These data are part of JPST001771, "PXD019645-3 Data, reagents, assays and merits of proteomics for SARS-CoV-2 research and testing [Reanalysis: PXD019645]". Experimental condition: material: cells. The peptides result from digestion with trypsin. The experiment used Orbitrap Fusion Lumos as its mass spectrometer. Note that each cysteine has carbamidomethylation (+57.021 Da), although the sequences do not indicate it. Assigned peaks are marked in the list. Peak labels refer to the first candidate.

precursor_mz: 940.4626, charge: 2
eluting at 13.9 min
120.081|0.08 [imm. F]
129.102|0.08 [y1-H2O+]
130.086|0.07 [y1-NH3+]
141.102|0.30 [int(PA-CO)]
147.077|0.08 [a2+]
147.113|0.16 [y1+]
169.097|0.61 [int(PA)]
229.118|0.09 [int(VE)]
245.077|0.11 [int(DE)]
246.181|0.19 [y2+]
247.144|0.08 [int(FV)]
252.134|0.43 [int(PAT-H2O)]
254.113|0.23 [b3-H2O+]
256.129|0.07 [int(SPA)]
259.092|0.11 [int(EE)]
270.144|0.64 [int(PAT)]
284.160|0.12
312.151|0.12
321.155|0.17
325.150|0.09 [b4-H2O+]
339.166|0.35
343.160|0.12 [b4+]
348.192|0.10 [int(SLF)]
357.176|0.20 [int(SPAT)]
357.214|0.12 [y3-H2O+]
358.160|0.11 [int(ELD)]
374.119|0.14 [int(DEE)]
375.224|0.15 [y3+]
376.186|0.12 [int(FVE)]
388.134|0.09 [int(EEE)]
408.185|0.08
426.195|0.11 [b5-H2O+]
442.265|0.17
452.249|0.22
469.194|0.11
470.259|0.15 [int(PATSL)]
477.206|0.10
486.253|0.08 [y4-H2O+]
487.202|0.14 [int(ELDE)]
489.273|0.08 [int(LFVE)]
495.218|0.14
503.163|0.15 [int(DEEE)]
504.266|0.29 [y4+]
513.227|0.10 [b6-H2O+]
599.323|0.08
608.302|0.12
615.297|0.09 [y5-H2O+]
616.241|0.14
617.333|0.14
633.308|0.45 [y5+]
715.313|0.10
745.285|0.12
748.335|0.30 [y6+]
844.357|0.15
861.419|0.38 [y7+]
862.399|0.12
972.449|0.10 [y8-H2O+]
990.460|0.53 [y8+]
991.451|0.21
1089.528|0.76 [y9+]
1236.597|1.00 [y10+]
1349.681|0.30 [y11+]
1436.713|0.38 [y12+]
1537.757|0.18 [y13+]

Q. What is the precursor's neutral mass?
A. 1878.911 Da, the result of (m/z minus 1.00728) times 2.

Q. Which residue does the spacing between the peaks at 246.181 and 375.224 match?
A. The two peaks differ by 129.043; this matches glutamate (E), residue mass 129.043.

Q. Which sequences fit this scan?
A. SSPATSLFVELDEEEVK
Reliability: very strong

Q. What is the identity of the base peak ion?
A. The annotation at m/z 1236.597 is y10+, which stands for the last 10 residues (FVELDEEEVK), charge 1+.

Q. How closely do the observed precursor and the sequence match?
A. theoretical_mz=940.4622; error=+0.4 ppm.

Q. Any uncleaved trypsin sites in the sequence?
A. Missed cleavages: none.

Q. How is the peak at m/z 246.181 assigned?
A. m/z: 246.181 | Ion: y2+ | Description: the last 2 residues (VK), charge 1+